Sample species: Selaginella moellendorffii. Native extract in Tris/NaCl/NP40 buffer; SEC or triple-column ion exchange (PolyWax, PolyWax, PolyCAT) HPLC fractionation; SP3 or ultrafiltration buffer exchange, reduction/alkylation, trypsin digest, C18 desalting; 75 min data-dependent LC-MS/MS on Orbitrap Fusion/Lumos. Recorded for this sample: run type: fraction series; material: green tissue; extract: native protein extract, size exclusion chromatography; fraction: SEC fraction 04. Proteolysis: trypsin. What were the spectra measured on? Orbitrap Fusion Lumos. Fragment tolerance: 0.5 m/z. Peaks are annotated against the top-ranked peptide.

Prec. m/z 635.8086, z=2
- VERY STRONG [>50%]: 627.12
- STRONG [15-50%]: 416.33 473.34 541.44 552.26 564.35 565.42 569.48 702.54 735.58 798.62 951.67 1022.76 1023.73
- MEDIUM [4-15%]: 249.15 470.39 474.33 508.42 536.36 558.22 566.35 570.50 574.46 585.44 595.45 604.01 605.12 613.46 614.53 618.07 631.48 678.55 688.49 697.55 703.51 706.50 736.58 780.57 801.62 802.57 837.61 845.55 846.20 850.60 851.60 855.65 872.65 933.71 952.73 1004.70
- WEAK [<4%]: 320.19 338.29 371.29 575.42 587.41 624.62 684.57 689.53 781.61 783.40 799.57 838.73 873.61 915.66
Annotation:
mz,ion
338.29,y2 +YR
565.42,y5 +GGL
678.55,y6 +I
735.58,y7 +G
850.60,y8 +D
951.67,y9 +T
1022.76,y10 +A
585.44,y11 2+ +M(ox)
249.15,b2 +TM(ox)
320.19,b3 +A
536.36,b5 +TD
706.50,b7 +GI
1004.70,y10-H2O
688.49,b7-H2O
915.66,b10-H2O
627.12,parent-H2O 2+
566.35,y5 isotope
689.53,b7-H2O isotope
736.58,y7 isotope
851.60,y8 isotope
952.73,y9 isotope
1023.73,y10 isotope
Leading candidate: TM(ox)ATDGIGGLYR, 0.99
Chemical formula: C53H87N15O19S | Precursor error: +0.2 ppm | Bonds covered: 8 of 11 | Observed mass: 1269.603 Da